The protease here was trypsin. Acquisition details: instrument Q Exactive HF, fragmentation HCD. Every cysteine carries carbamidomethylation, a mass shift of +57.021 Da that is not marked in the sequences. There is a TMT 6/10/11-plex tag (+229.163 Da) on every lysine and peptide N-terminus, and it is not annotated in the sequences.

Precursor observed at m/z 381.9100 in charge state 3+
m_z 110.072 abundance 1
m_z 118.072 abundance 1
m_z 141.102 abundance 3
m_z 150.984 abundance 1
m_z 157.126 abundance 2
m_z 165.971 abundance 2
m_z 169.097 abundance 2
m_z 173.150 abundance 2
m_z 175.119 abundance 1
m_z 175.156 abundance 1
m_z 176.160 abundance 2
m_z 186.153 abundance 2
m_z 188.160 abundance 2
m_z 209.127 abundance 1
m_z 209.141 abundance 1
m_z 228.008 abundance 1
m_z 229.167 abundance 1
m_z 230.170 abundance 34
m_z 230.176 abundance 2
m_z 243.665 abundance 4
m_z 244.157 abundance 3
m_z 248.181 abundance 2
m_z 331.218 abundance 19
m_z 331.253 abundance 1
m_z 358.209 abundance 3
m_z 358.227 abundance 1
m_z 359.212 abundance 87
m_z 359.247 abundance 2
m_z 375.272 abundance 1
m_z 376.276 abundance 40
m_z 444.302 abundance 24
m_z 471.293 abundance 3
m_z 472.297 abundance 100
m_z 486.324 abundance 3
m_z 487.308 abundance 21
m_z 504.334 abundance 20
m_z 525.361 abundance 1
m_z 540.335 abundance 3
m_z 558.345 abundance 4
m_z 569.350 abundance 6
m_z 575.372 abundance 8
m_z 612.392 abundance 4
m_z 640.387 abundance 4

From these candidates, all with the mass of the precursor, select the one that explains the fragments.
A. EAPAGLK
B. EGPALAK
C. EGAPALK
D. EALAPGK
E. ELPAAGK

ELPAAGK, listed as E.

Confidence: 0.98
Fragment ions:
141.102  internal PA-28
169.097  internal PA
230.170  cleaved tag
244.157  y3-17^2
331.218  a1
359.212  b1
359.247  y1-17
376.276  y1
444.302  a2
472.297  b2
486.324  y3-18
487.308  y3-17
504.334  y3
558.345  y4-17
569.350  b3
575.372  y4
612.392  a4
640.387  b4